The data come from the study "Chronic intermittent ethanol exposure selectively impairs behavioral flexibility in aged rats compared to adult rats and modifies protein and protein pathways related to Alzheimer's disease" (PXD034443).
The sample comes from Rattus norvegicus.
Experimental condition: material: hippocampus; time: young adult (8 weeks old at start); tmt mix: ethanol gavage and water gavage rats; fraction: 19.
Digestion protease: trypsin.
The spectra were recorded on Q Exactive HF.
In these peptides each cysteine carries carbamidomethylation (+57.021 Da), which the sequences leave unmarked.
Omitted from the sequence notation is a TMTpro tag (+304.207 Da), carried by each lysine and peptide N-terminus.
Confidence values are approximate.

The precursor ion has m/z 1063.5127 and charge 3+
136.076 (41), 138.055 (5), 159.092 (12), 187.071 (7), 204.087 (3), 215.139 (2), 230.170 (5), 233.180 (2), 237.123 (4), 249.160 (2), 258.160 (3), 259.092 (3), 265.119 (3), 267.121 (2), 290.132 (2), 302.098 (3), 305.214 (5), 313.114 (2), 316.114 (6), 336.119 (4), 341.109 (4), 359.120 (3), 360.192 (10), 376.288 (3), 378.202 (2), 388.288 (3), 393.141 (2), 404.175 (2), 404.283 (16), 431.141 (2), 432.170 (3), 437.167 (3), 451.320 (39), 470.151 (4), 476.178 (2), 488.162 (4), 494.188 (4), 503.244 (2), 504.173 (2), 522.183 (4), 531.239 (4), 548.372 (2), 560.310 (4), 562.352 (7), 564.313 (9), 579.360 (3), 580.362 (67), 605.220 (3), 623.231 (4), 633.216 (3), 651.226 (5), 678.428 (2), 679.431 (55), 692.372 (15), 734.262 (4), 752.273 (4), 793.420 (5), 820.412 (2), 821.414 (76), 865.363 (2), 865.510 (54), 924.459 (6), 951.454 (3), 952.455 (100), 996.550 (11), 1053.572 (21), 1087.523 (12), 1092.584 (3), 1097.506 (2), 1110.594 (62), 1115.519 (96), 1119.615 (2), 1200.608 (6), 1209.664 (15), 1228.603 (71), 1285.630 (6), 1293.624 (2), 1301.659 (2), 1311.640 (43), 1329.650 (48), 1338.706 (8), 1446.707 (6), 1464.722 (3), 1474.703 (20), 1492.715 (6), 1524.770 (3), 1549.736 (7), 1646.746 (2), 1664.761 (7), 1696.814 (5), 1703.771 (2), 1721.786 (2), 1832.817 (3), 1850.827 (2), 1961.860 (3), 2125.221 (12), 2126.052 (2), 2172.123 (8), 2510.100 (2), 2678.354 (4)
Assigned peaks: 952.455 = b5, 1115.519 = b6, 821.414 = b4, 1228.603 = b7, 580.362 = y2, 1110.594 = y7, 679.431 = y3, 865.510 = y4, 1329.650 = b8, 1311.640 = b8-H2O, 136.076 = imm. Y, 451.320 = y1, 1053.572 = y6, 1474.703 = b9-H2O, 404.283 = b1, 1209.664 = y8, 692.372 = b3, 1087.523 = a6, 159.092 = imm. W, 996.550 = y5, 360.192 = YLT-H2O internal, 564.313 = b2, 1338.706 = y9, 1664.761 = b11, 562.352 = y2-H2O, 187.071 = GE internal, 1549.736 = b10, 1492.715 = b9, 924.459 = a5, 1200.608 = a7, 316.114 = GEE internal, 305.214 = intact tag, 1696.814 = y13, 793.420 = a4, 237.123 = TY-CO internal, 336.119 = YGD internal, 1524.770 = y11, 1832.817 = b13-H2O, 1961.860 = b14-H2O, 359.120 = GDGE internal, 265.119 = TY internal, 437.167 = TYGD internal, 432.170 = GGMW internal, 302.098 = DGE internal, 1464.722 = a9, 259.092 = EE internal, 1092.584 = y7-H2O, 376.288 = a1, 1301.659 = a8, 1721.786 = b12, 431.141 = DGEE internal, 1646.746 = b11-H2O, 1703.771 = b12-H2O, 378.202 = YLT internal, 393.141 = YGDG internal, 1850.827 = b13, 2510.100 = b19, 1097.506 = b6-H2O, 215.139 = LT internal
Assignment: VCQEMYLTYGDGEEVGGMWVEK [99%]
Share of listed intensity explained: 88%; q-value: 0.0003; Measured neutral mass: 3187.516 Da; Stretches of unproven order: none